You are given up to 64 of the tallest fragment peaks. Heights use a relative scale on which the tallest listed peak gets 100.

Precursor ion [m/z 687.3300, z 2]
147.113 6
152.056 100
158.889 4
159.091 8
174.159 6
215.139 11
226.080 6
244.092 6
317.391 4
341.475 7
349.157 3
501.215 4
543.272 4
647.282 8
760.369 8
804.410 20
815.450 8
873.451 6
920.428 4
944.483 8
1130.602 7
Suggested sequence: NEWAIIGC[Carbamidomethyl]GPEK [99%]
Explained intensity: 25%; Bonds covered: 6 of 11; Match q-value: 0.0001; Organism: Caenorhabditis elegans; Precursor neutral mass: 1372.645 Da; Stretches of unproven order: N1-E2, G7-E11
Assignments: 147.113 y1; 159.091 imm(W); 226.080 b2-H2O; 244.092 b2; 501.215 b4; 647.282 y6; 760.369 y7; 873.451 y8; 944.483 y9

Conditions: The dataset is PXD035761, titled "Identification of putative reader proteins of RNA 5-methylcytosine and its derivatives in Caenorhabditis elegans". Species of origin: Caenorhabditis elegans. The sample: material: whole worm lysate, RNA bait pulldown; time: gravid adult; medium: NGM plates with E. coli HB101. Peptides were generated by digestion with trypsin. Spectra were acquired on Q Exactive. The peak lists were processed by MaxQuant, which moves fragments of known charge to their 1+ m/z.